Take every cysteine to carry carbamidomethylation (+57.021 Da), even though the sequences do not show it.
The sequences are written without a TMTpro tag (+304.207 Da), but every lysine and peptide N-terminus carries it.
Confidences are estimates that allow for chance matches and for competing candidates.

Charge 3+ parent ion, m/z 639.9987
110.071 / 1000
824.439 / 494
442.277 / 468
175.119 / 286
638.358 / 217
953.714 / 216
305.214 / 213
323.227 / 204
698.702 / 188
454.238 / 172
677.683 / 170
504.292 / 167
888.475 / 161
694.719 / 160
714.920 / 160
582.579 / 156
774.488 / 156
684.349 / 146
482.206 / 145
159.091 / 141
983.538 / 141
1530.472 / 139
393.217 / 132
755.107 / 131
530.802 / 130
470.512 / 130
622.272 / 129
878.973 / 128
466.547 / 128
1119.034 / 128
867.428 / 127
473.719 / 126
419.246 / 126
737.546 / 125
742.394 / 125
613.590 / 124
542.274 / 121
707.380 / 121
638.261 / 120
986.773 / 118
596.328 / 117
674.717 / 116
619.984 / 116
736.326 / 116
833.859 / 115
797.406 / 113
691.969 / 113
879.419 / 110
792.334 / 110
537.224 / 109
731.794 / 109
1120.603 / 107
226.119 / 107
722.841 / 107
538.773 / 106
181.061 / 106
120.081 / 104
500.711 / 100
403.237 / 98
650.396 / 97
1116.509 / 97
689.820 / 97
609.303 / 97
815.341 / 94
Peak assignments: 175.119 y1 +R, 442.277 y4 +PGI, 742.394 y6 +HY, 983.538 y8 +IQ, 1120.603 y9 +H, 638.358 b2 +WF, 542.274 IQHY internal, 110.071 H immonium, 120.081 F immonium, 159.091 W immonium, 305.214 whole tag
Assignment: WFCHIQHYPGIR
Confidence in the match: confident, 99%
Lower-ranked matches: none
Chemical formula: C84[13C]7H129N23[15N]2O19S
Theoretical neutral mass: 1916.9793 Da
Precursor mass error: -2.6 ppm
Intensity explained: 29%
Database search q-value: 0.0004
Protein match: Eukaryotic translation elongation factor 1 epsilon-1 (EEF1E1, O43324)
Residues: 145-156
Taxon: Homo sapiens
Measured neutral mass: 1916.974 Da
Stretches of unproven order: W1-F2, I5-Q6, H7-Y8, P9-I11

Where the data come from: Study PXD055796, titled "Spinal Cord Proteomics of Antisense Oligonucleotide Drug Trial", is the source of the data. Biological source: Homo sapiens. Sample conditions: run type: fraction series; material: spinal cord tissue; extract: high-pH reversed-phase peptide fraction; fraction: 28. Digestion protease: trypsin. MS/MS on Orbitrap Astral, fragmentation by HCD.